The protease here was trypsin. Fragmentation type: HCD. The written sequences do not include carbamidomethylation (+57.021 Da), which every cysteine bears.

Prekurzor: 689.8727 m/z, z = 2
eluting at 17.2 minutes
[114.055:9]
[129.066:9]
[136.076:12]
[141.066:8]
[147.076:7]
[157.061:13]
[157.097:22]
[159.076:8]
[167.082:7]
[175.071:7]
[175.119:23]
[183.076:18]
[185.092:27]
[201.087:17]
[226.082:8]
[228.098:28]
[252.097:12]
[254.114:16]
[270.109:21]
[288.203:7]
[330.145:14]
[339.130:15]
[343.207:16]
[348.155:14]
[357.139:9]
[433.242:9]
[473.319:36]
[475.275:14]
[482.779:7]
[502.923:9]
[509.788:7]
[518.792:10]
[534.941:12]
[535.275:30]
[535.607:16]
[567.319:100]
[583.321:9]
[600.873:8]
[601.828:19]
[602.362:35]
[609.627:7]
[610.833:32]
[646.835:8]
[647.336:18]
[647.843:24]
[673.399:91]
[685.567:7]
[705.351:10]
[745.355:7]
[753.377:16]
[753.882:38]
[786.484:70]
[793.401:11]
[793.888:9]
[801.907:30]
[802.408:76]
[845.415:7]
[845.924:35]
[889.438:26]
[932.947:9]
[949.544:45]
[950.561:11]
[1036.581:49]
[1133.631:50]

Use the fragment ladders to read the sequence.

The uncharged mass of the precursor at m/z 689.8727 (2+) is 1377.731 Da.

y series read C-terminus first; origin at water plus a proton (19.018):
y1 175.119: +156.101 = R
y2 288.203: +113.084 = L/I
y4 473.319: +185.116 = a gap that fits G + K (order open)
y5 602.362: +129.043 = E
y6 673.399: +71.037 = A
y7 786.484: +113.085 = L/I
y8 949.544: +163.060 = Y
y9 1036.581: +87.037 = S
y10 1133.631: +97.050 = P
End of the y ladder to MH+: 245.11 = a stretch of undetermined residues

Result: (245.11 Da)PSYLAE(185.116 Da)LR, incomplete where a mass is shown. L is written for L/I.

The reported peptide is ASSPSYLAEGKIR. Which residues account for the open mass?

245.11: ASS, 245.101 by calculation
185.116: GK, 185.116 by calculation
The peptide's calculated mass is 1377.725 Da.

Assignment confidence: 0.99
What each peak is:
| m/z | ion |
|---|---|
| 136.076 | imm(Y) |
| 141.066 | b2-H2O |
| 147.076 | int(SS-CO) |
| 157.061 | int(SS-H2O) |
| 157.097 | int(SP-CO) |
| 159.076 | b2 |
| 167.082 | int(SP-H2O) |
| 175.071 | int(SS) |
| 175.119 | y1 |
| 183.076 | int(AE-H2O) |
| 185.092 | int(SP) |
| 201.087 | int(AE) |
| 228.098 | b3-H2O |
| 288.203 | y2 |
| 330.145 | int(PSY-H2O) |
| 348.155 | int(PSY) |
| 473.319 | y4 |
| 475.275 | y8 2+ |
| 509.788 | y9-H2O 2+ |
| 518.792 | y9 2+ |
| 567.319 | y10 2+ |
| 601.828 | y11-H2O 2+ |
| 602.362 | y5 |
| 610.833 | y11 2+ |
| 673.399 | y6 |
| 786.484 | y7 |
| 949.544 | y8 |
| 1036.581 | y9 |
| 1133.631 | y10 |